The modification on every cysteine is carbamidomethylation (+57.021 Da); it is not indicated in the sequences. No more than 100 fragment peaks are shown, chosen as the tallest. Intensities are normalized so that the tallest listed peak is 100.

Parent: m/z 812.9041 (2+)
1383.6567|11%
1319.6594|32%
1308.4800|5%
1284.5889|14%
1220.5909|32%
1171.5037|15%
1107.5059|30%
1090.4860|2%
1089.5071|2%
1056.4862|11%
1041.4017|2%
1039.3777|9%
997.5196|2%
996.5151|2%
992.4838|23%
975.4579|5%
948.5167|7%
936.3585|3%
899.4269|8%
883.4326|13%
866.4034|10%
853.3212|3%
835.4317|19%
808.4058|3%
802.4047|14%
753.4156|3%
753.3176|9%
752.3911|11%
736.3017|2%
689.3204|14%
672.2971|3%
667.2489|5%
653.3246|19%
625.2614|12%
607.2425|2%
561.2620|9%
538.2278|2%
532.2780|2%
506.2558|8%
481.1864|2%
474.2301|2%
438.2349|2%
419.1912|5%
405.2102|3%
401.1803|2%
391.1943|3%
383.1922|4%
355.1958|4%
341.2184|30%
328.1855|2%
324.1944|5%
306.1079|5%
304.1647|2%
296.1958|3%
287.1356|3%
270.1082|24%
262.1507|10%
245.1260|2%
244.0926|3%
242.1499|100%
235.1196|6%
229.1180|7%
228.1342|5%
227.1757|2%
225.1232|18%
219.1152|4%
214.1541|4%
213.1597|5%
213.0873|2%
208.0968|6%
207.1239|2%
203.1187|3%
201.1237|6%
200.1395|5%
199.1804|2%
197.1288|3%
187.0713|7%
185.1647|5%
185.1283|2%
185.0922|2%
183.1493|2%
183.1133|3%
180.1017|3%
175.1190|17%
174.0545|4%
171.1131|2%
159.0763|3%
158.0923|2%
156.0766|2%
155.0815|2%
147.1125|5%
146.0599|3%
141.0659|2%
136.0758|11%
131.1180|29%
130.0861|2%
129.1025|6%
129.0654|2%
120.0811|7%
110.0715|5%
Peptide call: LQVLDW(kyn)LQSM(ox)ESR
Conf.: fairly high, 90%
Other possibilities: nothing close
Modified residues: oxidation to kynurenine on W6 and oxidation on M10; Calculated mass: 1623.7927 Da; Error: +0.6 ppm; Share of listed intensity explained: 55%; Backbone bonds with an ion: 11 of 12; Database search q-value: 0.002; Precursor neutral mass: 1623.794 Da; Order not shown by the fragments: L1-Q2
Peak labels: 158.0923 (y1-NH3), 175.1190 (y1), 214.1541 (a2), 225.1232 (b2-NH3), 242.1499 (b2), 245.1260 (y2-NH3), 262.1507 (y2), 324.1944 (b3-NH3), 328.1855 (int VLD), 341.2184 (b3), 391.1943 (y3), 419.1912 (int LDW(kyn)), 474.2301 (y4-CH4SO), 532.2780 (int LDW(kyn)L), 538.2278 (y4), 561.2620 (y5-CH4SO), 625.2614 (y5), 689.3204 (y6-CH4SO), 753.3176 (y6), 802.4047 (y7-CH4SO), 866.4034 (y7), 992.4838 (y8-CH4SO), 1056.4862 (y8), 1107.5059 (y9-CH4SO), 1171.5037 (y9), 1220.5909 (y10-CH4SO), 1284.5889 (y10), 1319.6594 (y11-CH4SO), 1383.6567 (y11)

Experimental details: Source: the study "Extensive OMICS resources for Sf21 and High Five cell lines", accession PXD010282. Organisms in this study: Spodoptera frugiperda and Trichoplusia ni. Sample details: strain: Sf21; material: cells; extract: tryptic peptides, high pH reversed-phase prefractionated; method: MaxQuant Andromeda peak list, HCD FTMS. Protein cleavage by trypsin. Fragments with a clear isotope pattern were recalculated as singly charged ions.